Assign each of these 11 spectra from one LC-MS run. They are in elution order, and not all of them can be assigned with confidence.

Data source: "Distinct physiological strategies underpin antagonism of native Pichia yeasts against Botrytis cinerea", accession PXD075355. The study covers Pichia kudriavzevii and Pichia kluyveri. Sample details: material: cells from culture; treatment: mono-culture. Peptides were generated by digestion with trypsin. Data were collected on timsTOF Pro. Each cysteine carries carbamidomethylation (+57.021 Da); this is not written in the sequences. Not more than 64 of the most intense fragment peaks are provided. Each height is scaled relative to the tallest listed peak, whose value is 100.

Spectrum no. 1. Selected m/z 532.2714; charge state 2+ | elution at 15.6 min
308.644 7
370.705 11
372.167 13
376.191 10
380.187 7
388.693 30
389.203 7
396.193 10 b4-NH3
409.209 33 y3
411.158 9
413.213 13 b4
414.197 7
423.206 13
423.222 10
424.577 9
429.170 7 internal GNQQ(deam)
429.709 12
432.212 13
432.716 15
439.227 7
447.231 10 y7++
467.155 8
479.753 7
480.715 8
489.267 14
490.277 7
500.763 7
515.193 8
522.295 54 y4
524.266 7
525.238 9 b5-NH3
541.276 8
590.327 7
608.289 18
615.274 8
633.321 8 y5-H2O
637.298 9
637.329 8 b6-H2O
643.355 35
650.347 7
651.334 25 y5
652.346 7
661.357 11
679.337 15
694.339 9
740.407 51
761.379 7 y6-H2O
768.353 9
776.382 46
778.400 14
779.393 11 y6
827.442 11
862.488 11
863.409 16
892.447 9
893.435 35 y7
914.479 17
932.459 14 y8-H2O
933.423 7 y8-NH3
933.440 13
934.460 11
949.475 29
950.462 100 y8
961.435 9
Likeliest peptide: LGNQQ(deam)LFDK - 45%; LGNQ(deam)QLFDK - 25%; LGN(deam)QQLFDK - 15%

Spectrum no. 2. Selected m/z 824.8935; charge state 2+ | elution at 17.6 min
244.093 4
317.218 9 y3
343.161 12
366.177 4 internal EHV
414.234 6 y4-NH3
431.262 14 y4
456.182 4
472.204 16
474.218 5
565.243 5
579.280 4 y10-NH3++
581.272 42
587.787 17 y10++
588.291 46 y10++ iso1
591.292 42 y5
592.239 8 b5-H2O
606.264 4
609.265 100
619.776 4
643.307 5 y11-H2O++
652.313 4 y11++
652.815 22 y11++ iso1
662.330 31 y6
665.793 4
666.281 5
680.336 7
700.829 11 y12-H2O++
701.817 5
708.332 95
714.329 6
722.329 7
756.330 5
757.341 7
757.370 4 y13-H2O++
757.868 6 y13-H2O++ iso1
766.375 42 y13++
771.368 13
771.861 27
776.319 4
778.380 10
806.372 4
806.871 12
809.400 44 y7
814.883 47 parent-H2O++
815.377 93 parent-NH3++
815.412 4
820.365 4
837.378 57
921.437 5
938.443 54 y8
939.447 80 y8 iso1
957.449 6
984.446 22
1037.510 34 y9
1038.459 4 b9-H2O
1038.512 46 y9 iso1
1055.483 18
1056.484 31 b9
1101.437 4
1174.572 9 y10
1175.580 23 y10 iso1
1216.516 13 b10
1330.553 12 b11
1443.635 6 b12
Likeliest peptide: DIDEHVEFACNLGK as its M+2 isotope - 90%

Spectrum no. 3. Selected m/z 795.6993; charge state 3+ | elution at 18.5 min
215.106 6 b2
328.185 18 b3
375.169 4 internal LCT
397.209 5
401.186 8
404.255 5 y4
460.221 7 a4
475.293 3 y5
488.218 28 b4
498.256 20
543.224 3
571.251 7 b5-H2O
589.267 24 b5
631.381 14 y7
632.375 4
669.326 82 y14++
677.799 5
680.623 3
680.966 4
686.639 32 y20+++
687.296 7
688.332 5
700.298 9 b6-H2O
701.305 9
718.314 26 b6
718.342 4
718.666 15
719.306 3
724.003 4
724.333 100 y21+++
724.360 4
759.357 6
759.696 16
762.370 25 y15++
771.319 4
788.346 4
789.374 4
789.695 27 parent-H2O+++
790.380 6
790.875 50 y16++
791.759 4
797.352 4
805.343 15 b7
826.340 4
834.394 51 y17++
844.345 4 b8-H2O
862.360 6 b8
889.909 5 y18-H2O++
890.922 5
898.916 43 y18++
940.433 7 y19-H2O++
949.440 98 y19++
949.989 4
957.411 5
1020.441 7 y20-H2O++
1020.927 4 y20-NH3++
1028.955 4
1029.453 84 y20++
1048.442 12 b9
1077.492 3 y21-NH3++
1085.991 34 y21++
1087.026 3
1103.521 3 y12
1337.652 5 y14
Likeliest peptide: DVLCTESGWPHAGDNN(deam)GVAVASK - 80%; DVLCTESGWPHAGDN(deam)NGVAVASK - 10%

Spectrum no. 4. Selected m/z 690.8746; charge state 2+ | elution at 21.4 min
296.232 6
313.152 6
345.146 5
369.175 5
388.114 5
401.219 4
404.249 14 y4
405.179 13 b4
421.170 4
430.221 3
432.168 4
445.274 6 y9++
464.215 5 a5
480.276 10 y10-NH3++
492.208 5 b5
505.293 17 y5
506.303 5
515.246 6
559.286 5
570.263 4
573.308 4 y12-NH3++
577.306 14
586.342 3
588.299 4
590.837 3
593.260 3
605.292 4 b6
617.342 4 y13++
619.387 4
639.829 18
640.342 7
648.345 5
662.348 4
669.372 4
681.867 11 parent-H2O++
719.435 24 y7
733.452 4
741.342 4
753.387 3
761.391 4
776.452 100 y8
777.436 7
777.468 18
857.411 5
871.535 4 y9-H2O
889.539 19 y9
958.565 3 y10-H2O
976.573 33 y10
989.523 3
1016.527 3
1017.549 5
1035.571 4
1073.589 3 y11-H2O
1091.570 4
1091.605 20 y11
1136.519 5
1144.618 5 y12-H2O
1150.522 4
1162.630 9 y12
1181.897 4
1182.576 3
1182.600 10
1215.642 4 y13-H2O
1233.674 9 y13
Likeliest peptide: FAADSIGTITGSLK - 99%

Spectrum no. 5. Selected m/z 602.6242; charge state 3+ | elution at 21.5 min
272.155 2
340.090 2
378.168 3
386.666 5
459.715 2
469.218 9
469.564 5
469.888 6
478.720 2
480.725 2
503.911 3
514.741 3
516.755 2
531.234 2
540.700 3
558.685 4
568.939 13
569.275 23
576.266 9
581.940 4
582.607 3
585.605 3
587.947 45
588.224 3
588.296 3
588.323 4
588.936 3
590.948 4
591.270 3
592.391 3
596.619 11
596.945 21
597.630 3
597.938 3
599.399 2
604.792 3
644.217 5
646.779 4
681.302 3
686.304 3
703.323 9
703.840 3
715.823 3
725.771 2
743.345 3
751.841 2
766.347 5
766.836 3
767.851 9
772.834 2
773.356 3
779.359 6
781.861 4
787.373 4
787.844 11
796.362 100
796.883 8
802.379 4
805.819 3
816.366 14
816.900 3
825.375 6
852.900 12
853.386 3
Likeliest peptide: no reliable match

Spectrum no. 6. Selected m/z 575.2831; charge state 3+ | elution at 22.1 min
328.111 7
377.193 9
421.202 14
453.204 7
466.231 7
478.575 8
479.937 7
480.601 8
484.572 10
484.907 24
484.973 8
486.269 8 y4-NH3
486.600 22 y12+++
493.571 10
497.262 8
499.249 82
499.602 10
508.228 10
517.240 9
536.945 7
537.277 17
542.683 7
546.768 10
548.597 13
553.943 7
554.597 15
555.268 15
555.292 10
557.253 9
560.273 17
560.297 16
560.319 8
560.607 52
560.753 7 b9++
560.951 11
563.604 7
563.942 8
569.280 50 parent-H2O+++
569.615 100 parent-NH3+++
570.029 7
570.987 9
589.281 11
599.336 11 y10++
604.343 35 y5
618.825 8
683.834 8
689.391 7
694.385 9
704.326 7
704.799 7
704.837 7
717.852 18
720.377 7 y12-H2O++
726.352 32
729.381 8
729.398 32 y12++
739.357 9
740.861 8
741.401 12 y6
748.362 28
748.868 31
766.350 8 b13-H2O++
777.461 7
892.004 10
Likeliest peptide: DIPYLTELHTNTIR with a calcium ion in place of two protons (+37.947 Da); the site is not settled - 40%

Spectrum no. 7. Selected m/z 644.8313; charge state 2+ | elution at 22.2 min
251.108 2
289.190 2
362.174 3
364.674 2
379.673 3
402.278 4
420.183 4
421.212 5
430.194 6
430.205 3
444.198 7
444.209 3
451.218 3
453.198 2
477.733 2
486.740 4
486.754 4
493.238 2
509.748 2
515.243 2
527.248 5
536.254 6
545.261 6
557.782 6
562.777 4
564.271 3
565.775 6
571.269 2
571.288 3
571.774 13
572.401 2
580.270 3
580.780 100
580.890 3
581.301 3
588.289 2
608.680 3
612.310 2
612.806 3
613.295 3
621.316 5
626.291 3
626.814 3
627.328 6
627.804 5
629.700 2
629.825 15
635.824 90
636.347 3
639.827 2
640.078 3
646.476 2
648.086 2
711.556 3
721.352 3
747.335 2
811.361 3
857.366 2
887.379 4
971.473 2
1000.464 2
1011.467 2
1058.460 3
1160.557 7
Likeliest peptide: no confident match

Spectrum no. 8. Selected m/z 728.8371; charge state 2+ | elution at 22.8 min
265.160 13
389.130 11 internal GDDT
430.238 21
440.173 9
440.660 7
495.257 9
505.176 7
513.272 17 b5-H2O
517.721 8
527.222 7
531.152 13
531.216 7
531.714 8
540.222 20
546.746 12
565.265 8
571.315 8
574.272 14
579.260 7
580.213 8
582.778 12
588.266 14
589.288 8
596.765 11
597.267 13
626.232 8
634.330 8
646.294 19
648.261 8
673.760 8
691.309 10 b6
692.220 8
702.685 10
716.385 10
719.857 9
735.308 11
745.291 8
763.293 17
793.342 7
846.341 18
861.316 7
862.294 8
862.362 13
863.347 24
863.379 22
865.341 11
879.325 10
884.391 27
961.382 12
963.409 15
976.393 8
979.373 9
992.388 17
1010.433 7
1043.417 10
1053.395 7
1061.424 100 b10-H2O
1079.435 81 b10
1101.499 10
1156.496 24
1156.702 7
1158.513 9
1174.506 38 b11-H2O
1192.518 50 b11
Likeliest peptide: SIQTTCGDDTIVF - 90%

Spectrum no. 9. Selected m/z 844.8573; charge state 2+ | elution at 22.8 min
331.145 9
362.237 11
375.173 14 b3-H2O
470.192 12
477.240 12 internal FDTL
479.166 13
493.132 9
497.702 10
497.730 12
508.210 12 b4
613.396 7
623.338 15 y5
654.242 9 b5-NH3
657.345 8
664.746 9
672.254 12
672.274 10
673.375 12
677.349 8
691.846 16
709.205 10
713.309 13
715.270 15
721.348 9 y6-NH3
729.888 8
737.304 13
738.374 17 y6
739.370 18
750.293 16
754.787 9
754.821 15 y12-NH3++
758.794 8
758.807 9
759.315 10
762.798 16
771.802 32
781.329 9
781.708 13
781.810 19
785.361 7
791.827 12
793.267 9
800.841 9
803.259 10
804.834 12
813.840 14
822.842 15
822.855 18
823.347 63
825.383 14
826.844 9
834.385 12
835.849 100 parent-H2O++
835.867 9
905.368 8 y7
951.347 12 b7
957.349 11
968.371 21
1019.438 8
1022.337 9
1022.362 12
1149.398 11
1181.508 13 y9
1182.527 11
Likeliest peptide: YTQDYLEDFDTLK with a calcium ion in place of two protons (+37.947 Da); the site is not settled - 40%

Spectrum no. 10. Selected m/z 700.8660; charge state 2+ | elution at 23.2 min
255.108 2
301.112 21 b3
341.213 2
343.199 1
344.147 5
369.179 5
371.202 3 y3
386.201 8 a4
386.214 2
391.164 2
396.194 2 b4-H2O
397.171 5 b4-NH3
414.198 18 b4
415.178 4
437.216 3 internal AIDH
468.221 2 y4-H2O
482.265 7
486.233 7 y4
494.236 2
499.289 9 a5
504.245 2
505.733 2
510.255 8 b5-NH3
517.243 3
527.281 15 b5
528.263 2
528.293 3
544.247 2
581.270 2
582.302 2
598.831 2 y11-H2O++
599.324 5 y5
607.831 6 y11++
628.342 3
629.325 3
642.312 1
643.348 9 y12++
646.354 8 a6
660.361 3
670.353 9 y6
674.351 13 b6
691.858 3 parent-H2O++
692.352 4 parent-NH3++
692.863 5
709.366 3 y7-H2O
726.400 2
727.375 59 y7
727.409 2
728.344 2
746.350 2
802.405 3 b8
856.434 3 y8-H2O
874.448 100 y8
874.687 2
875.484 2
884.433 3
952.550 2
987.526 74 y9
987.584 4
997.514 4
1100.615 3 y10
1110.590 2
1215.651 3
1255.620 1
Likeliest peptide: N(deam)ANILFGAIDHSK - 98%

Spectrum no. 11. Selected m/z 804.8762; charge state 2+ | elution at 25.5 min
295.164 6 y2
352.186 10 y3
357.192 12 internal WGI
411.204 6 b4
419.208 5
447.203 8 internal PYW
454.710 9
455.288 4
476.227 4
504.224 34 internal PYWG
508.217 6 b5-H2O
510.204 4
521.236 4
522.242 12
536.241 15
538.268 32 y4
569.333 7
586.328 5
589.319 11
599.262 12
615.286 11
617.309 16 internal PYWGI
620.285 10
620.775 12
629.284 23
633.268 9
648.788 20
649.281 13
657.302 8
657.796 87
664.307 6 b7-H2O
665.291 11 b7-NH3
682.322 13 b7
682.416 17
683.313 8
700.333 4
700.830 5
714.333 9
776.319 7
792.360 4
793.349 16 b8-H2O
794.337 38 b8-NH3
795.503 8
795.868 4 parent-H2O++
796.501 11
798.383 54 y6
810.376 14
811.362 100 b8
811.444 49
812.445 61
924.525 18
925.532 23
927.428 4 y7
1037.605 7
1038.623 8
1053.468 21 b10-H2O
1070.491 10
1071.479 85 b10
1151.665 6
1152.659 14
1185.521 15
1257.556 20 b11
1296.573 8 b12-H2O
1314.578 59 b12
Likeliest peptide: QPGQN(deam)GVEPYWGIY - 85%